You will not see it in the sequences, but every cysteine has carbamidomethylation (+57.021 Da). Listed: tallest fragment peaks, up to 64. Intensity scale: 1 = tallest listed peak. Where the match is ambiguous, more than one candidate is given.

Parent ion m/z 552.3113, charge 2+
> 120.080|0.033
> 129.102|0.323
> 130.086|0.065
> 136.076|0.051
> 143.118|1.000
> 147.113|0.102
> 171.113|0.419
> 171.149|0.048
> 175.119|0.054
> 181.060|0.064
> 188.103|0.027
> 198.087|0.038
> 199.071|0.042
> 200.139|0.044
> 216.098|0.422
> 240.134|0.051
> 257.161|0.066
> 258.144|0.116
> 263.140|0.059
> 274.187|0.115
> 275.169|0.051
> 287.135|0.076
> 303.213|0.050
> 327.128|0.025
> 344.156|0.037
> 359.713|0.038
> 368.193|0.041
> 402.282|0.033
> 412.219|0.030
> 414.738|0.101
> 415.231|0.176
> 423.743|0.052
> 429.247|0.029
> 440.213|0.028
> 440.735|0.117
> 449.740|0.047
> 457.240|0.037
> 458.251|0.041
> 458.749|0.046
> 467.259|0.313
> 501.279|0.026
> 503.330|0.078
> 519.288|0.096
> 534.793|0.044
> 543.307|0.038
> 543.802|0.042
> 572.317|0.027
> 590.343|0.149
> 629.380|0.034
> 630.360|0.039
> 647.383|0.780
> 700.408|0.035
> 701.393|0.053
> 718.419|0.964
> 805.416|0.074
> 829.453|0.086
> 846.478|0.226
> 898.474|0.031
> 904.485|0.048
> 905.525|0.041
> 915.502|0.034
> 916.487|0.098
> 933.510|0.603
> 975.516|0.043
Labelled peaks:
147.113: y1+
303.213: y2+
402.282: y3+
503.330: y4+
647.383: y6+
718.419: y7+
359.713: y7++
846.478: y8+
423.743: y8++
933.510: y9+
467.259: y9++
171.113: b2+
258.144: b3+
457.240: b5+
129.102: y1-H2O+
130.086: y1-NH3+
630.360: y6-NH3+
700.408: y7-H2O+
701.393: y7-NH3+
829.453: y8-NH3+
414.738: y8-H2O++
415.231: y8-NH3++
915.502: y9-H2O+
916.487: y9-NH3+
458.251: y9-H2O++
458.749: y9-NH3++
240.134: b3-H2O+
368.193: b4-H2O+
440.213: b5-NH3+
143.118: a2+
429.247: a5+
543.307: parent-H2O++
543.802: parent-NH3++
188.103: int SQ-CO
198.087: int SQ-H2O
216.098: int SQ
287.135: int SQA
344.156: int SQAG
Proposed peptide: GISQAGSTVRK (very strong, 99%)
Modifications: none
Monoisotopic mass: 1102.6095 Da
Error: -1.3 ppm
Intensity explained: 82%
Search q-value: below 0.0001
Protein match: Permease (Ferpe_0594, H9UB31)
Location: 9-19
Precursor neutral mass: 1102.608 Da
Termini: one end was not made by the enzyme

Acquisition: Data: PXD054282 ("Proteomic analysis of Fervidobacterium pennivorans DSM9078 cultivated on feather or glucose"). The sample was sourced from Fervidobacterium pennivorans DSM 9078. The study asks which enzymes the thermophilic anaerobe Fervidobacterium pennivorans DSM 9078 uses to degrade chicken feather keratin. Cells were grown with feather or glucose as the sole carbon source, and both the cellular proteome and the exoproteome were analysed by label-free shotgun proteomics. Sample conditions: strain: DSM 9078; genome: CP003260. Protease: trypsin. Which instrument? Orbitrap Exploris 480.